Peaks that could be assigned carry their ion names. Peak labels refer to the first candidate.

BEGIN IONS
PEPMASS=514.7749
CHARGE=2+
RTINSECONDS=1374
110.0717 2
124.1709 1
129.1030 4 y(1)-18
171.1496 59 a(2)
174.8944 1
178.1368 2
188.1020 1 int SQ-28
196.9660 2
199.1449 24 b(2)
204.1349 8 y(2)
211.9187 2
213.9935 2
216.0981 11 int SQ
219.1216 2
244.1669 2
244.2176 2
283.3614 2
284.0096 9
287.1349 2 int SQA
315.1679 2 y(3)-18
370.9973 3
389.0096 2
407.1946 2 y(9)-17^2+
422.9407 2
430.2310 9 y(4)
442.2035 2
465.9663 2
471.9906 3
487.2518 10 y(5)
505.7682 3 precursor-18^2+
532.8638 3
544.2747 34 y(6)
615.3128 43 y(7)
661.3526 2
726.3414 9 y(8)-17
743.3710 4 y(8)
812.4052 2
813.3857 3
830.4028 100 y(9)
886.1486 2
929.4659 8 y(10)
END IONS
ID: VVSQAGGPEGK [confident]
Mods: none | Chemical formula: C43H73N13O16 | Calculated monoisotopic mass: 1027.5298 Da | Error: +5.3 ppm | Share of listed intensity explained: 86% | Backbone bonds with an ion: 8 of 10 | From protein: Signal peptide peptidase-like 2B (SPPL2B, Q8TCT7) | Protein positions: 32-42 | Measured neutral mass: 1027.535 Da | Order not fixed by the main ion series: P8-E9, G10-K11

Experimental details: Sample origin: Homo sapiens. The data were collected using HCD fragmentation.